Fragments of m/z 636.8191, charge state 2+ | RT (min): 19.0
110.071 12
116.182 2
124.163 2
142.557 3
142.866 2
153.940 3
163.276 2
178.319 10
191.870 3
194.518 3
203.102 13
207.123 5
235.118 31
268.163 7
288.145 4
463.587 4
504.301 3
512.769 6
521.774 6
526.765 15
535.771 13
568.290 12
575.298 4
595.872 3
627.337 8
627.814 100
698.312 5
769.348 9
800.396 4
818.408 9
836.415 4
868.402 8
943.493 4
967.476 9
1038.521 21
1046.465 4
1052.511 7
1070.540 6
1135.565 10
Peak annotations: 203.102 y2+ +PS; 698.312 y7+; 769.348 y8+ +A; 868.402 y9+ +V; 967.476 y10+ +V; 1038.521 y11+ +A; 1135.565 y12+ +P; 568.290 y12++; 235.118 b2+ +HP; 504.301 b5+ +AVV; 836.415 b9+; 1070.540 b11+ +PH; 535.771 b11++; 288.145 b3-H2O+; 818.408 b9-H2O+; 1052.511 b11-H2O+; 526.765 b11-H2O++; 575.298 b12-H2O++; 207.123 a2+; 627.814 parent-H2O++; 268.163 internal PAV; 110.071 imm(H)
Candidate sequences:
#1 HPAVVASSSPHPS | 0.99
Calculated monoisotopic mass: 1271.6258 Da
Mass error: -1.7 ppm
Cleavages seen: 8 of 12
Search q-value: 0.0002
Measured neutral mass: 1271.624 Da

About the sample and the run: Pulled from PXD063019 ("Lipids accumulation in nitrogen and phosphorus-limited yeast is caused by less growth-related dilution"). The study covers Yarrowia lipolytica and Rhodotorula toruloides. Protein digestion was performed with trypsin. Spectra were acquired by HCD fragmentation.